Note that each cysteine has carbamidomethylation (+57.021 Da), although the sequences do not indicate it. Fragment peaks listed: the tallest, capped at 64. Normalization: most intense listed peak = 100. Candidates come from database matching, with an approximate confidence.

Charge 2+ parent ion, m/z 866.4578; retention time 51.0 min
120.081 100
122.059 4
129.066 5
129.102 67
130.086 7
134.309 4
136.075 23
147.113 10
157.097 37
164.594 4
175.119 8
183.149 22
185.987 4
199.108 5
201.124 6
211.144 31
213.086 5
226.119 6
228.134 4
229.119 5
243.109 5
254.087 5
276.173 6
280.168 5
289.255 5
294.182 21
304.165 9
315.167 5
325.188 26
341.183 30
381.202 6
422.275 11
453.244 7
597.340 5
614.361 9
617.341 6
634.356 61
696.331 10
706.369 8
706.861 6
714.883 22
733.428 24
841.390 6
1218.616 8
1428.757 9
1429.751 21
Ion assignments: 147.113 = y1; 294.182 = y2; 422.275 = y3; 634.356 = y5; 733.428 = y6; 1218.616 = y10; 1428.757 = y12; 714.883 = y12(2+); 157.097 = b1; 304.165 = b2; 130.086 = y1-NH3; 617.341 = y5-NH3; 706.369 = y12-NH3(2+); 129.102 = a1; 276.173 = a2; 183.149 = int. PL-CO; 211.144 = int. PL; 213.086 = int. PD; 228.134 = int. LN; 243.109 = int. NQ; 325.188 = int. PLN; 341.183 = int. PDK; 453.244 = int. PLNQ; 696.331 = int. PLNQQD; 120.081 = Imm-F
Putative peptide: [Carbamyl]-LFPLNQQDVPDKFK
Estimated confidence: confident
PTMs: carbamylation on the N-terminus
Precursor mass error: +1.1 ppm
Explained intensity: 79%
Backbone bonds with an ion: 8 of 13
Source protein: Translation initiation factor eIF2B subunit alpha (EIF2B1, Q14232)
Position in protein: 238-251
Species: Homo sapiens
Observed mass: 1730.901 Da
Residues the ladder does not order: P3-L4, N5-D8, P10-D11

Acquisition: Source species: Homo sapiens. The sample: material: lung tissue; clinical group: lung squamous cell carcinoma tumor; method: label-free LC-MS/MS, Q Exactive, basic reversed-phase fractionation; fraction: bRPLC fraction 03. Peptides were generated by digestion with trypsin. Fragmentation mode: HCD.